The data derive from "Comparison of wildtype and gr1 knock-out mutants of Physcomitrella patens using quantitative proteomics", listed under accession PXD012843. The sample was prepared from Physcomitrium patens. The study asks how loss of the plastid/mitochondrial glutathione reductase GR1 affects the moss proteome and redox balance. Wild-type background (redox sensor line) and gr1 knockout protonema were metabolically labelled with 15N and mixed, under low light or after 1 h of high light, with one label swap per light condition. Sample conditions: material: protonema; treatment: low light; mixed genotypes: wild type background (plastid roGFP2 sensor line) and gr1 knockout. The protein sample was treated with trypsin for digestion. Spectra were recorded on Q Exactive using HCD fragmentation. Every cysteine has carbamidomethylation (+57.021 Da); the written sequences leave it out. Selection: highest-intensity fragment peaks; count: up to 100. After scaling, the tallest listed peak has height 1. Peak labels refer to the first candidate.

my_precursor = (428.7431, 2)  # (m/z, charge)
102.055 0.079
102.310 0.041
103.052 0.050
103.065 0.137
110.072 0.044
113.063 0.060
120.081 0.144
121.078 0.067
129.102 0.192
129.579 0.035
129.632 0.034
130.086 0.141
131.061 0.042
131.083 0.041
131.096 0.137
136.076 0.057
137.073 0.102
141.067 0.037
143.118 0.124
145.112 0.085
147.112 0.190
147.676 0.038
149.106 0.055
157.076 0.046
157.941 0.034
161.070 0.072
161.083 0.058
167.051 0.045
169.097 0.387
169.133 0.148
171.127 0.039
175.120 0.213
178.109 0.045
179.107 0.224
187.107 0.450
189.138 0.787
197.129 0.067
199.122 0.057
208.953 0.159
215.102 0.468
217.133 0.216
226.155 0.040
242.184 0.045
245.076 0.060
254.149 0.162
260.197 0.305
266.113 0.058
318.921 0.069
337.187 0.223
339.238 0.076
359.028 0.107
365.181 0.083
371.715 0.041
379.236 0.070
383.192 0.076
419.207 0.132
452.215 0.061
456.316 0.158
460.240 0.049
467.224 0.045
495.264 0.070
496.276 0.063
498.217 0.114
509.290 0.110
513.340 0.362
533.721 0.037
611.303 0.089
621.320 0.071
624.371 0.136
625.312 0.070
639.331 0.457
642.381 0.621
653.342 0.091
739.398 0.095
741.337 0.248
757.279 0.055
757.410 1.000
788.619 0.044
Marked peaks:
102.055  immonium E
129.102  y1-H2O
130.086  y1-NH3
147.112  y1
187.107  a2
215.102  b2
242.184  y2-H2O
254.149  internal GPV
260.197  y2
383.192  internal EGPV
456.316  y4
498.217  b5
513.340  y5
624.371  y6-H2O
642.381  y6
739.398  y7-H2O
757.410  y7
Proposed peptides:
* VDEGPVLK (prob. 99%)
PTMs: none; Molecular formula: C38H65N9O13; Intensity explained: 42%; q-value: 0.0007; From protein: Large ribosomal subunit protein uL22c (rpl22, Q6YXK7); Location: 83-90; Order taken from the database: none